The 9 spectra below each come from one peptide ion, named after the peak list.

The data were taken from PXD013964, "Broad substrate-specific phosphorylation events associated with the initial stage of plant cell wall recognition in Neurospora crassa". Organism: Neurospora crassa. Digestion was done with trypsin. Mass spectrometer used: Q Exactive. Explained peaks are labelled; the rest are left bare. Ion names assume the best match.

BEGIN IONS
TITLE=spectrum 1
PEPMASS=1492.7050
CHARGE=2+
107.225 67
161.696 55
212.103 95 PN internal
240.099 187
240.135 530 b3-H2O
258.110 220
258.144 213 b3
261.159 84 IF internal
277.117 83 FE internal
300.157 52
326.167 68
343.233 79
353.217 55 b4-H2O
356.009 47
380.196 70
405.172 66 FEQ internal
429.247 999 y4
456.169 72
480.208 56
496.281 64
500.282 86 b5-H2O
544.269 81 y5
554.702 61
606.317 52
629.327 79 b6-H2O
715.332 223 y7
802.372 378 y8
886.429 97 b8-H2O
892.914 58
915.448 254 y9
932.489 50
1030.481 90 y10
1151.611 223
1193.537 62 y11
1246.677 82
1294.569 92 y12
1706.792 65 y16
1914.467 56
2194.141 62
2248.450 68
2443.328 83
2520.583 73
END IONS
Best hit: GTVIFEQESESAPTTITYDISGNDPNAK (prob. 90%)
Error: +0.7 ppm; Matched intensity: 66%; Bond coverage: 10 of 27

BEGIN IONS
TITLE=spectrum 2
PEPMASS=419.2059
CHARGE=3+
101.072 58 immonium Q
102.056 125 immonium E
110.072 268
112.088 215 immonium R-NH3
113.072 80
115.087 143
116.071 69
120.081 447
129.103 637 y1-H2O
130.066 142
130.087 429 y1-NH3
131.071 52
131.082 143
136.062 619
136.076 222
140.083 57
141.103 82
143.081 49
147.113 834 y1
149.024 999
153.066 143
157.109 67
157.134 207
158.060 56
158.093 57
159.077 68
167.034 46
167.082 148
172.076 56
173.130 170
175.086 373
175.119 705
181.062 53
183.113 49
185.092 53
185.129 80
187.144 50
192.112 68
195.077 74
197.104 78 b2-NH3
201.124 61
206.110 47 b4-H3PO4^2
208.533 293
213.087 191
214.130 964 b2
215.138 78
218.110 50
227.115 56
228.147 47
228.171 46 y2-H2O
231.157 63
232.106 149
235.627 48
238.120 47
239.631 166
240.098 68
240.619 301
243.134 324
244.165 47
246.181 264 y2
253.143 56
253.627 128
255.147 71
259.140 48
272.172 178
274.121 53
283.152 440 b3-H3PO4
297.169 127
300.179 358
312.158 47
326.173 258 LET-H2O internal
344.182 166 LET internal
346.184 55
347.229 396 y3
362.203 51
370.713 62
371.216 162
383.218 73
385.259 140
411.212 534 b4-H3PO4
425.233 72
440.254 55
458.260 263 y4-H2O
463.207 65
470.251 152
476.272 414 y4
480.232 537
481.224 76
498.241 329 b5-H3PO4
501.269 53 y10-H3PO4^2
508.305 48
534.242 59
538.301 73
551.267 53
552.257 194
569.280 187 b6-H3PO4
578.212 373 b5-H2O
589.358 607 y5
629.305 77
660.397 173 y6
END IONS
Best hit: RGS[+79.9663]QSALETVK (prob. 98%)
Error: -0.8 ppm; Matched intensity: 42%; Bond coverage: 7 of 10

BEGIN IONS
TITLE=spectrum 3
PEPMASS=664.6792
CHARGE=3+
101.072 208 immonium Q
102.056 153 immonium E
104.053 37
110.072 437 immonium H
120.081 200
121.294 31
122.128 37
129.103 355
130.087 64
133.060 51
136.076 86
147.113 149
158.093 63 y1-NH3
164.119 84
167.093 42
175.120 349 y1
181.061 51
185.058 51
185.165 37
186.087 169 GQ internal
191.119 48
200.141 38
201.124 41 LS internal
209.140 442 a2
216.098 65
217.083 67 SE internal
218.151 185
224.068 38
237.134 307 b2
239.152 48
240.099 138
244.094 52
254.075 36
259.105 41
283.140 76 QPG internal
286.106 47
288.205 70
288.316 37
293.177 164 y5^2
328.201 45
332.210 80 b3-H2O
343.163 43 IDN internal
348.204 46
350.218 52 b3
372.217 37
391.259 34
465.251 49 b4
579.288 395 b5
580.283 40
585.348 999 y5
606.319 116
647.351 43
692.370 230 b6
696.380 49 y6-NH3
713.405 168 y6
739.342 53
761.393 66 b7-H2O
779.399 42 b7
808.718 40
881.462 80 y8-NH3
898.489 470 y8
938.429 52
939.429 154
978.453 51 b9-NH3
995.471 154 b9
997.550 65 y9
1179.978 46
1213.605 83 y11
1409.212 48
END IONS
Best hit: HVIDNLSSEVGQQPGQKR (prob. 99%)
Error: -1.3 ppm; Matched intensity: 66%; Bond coverage: 11 of 17

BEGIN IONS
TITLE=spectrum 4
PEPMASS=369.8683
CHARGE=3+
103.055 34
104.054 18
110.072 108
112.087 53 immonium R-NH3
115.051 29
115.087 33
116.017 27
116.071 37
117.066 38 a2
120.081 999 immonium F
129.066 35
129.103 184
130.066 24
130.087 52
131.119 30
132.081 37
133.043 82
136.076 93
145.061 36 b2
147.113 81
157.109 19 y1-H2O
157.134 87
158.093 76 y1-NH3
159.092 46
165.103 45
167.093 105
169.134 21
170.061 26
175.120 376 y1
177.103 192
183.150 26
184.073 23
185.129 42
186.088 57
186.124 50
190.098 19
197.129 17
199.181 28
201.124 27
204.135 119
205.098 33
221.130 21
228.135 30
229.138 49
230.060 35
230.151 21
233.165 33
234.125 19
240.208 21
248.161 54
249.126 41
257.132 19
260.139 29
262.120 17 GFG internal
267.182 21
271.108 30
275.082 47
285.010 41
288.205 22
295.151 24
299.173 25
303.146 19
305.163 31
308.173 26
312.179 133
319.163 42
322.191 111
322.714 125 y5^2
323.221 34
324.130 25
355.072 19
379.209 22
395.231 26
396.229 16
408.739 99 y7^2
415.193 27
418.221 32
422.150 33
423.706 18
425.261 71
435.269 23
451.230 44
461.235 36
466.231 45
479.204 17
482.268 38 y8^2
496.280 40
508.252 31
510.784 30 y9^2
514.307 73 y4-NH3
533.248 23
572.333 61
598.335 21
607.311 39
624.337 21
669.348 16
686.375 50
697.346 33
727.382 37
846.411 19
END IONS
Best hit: SGFGDLSLRR (prob. 95%)
Error: -0.2 ppm; Matched intensity: 35%; Bond coverage: 5 of 9

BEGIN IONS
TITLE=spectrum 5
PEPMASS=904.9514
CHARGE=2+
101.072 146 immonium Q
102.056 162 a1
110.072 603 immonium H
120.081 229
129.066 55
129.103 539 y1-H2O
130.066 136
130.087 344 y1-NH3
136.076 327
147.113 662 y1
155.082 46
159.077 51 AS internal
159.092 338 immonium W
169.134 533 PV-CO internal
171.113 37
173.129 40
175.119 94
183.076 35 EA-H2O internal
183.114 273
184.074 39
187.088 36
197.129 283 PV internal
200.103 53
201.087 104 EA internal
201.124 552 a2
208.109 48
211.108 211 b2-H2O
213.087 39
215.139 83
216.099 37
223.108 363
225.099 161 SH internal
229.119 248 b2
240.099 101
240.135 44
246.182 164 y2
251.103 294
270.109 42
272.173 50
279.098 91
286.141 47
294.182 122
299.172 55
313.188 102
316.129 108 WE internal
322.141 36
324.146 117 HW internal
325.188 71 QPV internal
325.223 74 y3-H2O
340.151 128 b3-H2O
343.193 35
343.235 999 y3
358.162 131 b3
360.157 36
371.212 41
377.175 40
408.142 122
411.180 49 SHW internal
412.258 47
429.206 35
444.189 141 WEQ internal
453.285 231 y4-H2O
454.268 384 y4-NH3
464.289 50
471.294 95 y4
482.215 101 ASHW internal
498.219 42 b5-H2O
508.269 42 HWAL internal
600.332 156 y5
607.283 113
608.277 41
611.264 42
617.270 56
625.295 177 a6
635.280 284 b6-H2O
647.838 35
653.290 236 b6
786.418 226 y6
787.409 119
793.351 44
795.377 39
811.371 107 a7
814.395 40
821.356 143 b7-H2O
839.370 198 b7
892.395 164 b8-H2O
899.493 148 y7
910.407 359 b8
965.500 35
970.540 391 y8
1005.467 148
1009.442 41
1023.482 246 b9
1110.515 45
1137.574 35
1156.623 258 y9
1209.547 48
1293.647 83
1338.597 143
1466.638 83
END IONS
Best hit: EVEASHWALWEQPVK (prob. 99%)
Error: -0.6 ppm; Matched intensity: 71%; Bond coverage: 11 of 14

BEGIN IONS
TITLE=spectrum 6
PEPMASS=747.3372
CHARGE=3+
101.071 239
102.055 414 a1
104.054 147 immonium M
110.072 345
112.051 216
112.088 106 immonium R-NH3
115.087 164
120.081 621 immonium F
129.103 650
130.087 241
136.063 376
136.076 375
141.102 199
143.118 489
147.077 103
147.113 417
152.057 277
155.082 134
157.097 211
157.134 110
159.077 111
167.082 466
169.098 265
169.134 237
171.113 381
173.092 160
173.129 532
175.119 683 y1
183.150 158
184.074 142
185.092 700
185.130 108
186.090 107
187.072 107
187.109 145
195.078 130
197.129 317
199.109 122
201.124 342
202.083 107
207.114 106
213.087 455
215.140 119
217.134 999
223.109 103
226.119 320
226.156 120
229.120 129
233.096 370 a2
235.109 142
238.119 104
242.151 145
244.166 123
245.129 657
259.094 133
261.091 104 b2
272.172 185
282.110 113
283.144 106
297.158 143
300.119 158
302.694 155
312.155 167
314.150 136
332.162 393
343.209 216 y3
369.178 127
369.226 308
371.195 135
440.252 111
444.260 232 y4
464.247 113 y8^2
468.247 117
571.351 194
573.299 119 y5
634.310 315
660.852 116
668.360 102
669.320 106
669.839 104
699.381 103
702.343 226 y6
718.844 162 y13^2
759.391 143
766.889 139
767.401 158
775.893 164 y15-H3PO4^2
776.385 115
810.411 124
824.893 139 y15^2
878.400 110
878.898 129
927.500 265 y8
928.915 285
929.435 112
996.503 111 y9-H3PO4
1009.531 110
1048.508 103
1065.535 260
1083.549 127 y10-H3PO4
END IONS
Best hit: EMPFSPDVGVSS[+79.9663]PKEETPAR (prob. 85%) / EMPFSPDVGVS[+79.9663]SPKEETPAR (prob. 15%)
Error: +1.3 ppm; Matched intensity: 19%; Bond coverage: 9 of 19

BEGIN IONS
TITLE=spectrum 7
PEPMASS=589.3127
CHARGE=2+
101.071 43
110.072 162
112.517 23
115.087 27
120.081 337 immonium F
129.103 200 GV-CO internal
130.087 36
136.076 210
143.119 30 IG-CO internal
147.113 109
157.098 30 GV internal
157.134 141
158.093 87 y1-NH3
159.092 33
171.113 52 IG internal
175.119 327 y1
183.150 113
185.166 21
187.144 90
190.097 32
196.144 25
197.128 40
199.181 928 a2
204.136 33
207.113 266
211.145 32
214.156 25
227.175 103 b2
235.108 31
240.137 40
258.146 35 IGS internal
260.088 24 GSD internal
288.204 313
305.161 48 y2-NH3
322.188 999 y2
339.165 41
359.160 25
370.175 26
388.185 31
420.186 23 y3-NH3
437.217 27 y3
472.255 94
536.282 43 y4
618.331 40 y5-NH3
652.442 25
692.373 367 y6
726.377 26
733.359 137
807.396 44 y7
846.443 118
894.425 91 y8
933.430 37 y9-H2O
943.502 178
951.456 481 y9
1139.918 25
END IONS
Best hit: LIGSDGVVDFR (prob. 99%)
Error: -2.6 ppm; Matched intensity: 63%; Bond coverage: 8 of 10

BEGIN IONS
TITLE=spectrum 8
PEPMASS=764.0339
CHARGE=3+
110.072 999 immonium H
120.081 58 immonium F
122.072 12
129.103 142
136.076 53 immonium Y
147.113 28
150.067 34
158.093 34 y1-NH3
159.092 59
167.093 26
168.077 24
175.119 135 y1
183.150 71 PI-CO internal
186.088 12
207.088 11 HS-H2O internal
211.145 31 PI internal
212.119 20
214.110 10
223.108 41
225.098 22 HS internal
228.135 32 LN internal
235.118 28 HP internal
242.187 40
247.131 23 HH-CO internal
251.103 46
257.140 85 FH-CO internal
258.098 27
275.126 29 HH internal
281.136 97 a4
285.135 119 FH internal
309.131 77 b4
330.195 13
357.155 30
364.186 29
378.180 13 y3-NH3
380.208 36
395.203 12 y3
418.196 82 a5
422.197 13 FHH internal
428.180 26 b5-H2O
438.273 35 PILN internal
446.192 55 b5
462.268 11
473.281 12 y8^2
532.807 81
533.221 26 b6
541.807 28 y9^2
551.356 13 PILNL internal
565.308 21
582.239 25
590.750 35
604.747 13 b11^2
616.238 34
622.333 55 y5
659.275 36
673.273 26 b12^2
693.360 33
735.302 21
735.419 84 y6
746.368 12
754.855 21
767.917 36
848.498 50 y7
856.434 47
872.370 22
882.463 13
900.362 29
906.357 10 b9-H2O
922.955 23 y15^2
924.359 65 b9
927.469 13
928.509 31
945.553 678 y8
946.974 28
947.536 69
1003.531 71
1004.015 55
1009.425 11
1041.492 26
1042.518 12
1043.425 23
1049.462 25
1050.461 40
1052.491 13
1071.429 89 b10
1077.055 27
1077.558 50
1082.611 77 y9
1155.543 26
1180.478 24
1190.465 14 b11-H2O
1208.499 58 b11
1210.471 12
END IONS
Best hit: GGGHHSFEDFHHPILNLYGR (prob. 99%)
Error: -1.3 ppm; Matched intensity: 68%; Bond coverage: 12 of 19

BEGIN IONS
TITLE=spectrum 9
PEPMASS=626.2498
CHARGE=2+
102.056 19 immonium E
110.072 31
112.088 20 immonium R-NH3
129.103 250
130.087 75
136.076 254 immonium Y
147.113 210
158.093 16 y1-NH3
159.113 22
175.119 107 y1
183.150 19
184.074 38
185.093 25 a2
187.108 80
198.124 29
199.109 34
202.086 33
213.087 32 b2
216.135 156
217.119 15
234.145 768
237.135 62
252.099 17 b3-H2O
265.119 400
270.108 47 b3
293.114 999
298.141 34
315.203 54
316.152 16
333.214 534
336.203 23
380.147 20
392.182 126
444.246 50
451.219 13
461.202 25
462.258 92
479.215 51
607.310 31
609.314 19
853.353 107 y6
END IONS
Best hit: DPGEPEEYC[+57.0215]R (prob. 90%)
Error: -1.9 ppm; Matched intensity: 13%; Bond coverage: 4 of 9